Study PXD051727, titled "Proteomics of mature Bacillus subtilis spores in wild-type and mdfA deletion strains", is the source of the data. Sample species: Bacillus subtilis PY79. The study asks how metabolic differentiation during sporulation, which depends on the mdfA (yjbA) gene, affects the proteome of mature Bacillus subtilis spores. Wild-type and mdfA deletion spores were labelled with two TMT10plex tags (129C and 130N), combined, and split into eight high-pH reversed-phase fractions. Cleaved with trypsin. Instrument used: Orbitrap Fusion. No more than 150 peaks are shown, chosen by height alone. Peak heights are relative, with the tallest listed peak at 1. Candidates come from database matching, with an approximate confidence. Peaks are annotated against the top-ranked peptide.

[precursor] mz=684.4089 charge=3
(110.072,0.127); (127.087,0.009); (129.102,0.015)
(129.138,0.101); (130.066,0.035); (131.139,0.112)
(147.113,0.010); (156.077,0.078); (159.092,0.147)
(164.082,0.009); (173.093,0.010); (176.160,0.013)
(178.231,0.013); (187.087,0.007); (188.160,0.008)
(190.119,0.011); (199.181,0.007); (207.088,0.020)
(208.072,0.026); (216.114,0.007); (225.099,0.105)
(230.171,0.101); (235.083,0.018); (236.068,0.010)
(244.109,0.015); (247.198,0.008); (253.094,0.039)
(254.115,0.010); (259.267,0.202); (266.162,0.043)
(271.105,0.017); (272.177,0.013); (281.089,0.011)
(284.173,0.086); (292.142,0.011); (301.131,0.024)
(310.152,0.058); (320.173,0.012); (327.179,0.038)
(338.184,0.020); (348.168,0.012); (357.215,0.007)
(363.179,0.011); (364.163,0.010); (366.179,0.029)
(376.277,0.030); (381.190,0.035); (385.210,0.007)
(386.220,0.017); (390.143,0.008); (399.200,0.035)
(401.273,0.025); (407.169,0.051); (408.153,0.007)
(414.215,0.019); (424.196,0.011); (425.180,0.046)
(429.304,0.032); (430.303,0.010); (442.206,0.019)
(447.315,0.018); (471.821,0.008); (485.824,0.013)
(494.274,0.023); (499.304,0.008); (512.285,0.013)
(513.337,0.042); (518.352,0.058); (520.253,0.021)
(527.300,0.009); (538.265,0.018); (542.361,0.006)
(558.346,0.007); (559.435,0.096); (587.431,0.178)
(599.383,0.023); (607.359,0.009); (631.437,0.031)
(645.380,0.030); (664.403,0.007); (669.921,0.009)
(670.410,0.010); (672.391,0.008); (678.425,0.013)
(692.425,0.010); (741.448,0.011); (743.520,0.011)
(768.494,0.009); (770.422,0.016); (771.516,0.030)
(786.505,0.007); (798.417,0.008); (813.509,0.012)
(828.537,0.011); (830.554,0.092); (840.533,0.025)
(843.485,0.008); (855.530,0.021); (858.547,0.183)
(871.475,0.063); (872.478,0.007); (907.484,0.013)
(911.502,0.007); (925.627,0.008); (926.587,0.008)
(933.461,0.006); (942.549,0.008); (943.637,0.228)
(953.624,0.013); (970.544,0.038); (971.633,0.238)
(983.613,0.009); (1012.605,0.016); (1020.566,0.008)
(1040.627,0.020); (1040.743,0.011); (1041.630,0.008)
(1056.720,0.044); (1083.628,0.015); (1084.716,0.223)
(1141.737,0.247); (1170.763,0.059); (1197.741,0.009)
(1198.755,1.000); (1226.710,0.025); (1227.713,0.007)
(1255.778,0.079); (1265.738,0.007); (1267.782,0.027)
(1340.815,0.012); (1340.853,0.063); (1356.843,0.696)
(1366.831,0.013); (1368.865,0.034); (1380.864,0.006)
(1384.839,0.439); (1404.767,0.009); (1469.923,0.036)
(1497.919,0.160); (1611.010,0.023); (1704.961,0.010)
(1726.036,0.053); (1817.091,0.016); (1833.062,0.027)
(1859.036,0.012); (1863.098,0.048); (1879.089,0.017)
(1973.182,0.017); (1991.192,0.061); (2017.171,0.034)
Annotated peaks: 110.07 immonium H, 131.14 reporter ion, 129.14 reporter ion, 230.17 cleaved tag, 871.48 b_7+, 518.35 y_3+, 970.54 b_8+, 429.30 y_2-H2O+, 631.44 y_4+, 645.38 b_5+, 376.28 y_1+, 855.53 y_6+, 447.32 y_2+, 1083.63 b_9+, 768.49 y_5+, 942.55 a_8+, 843.49 a_7+, 1265.74 b_11-H2O+, 558.35 b_4+, 872.48 b_7+ iso1
Ranked matches:
* [TMT6plex]-LAGSSPEVLISHIAAK[TMT6plex] 90%
PTMs: a TMT 6/10/11-plex tag on the N-terminus and a TMT 6/10/11-plex tag on K16
Share of listed intensity explained: 11%
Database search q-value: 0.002
Protein match: Uncharacterized protein YwcH (ywcH, P39606)
Position in protein: 51-66
Neutral mass: 2050.205 Da